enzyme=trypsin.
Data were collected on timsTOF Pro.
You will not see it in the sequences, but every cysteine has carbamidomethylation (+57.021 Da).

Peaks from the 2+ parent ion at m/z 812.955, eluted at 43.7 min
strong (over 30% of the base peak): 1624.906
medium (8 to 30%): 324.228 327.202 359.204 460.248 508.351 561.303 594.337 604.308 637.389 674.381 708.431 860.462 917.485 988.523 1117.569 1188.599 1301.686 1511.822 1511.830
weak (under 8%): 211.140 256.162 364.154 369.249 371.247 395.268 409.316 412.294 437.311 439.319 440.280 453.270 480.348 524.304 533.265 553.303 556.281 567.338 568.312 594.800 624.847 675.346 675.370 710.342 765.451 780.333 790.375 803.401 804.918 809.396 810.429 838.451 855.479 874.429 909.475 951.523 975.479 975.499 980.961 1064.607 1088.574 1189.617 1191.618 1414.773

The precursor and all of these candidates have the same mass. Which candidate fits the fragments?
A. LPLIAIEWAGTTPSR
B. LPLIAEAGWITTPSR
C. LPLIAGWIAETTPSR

Best fit: B

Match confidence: 99%
Peaks accounted for: 1624.906 = precursor | 988.523 = y9 | 917.485 = y8 | 324.228 = b3 | 1117.569 = y10 | 561.303 = y5 | 637.389 = b6 | 674.381 = y6 | 359.204 = y3 | 708.431 = b7 | 1511.822 = y14 | 460.248 = y4 | 1188.599 = y11 | 1301.686 = y12 | 860.462 = y7 | 508.351 = b5 | 1414.773 = y13 | 765.451 = b8 | 409.316 = a4 | 437.311 = b4 | 395.268 = internal PLIA | 951.523 = b9 | 594.800 = y11^2 | 211.140 = b2 | 1064.607 = b10
Probable second peptide in the scan: ALAALPGVEQAQVVLTAQAAEGATR [z=3] - 327.202 = b4 | 533.265 = y5 | 604.308 = y6 | 675.346 = y7 | 803.401 = y8 | 975.479 = y10 | 1088.574 = y11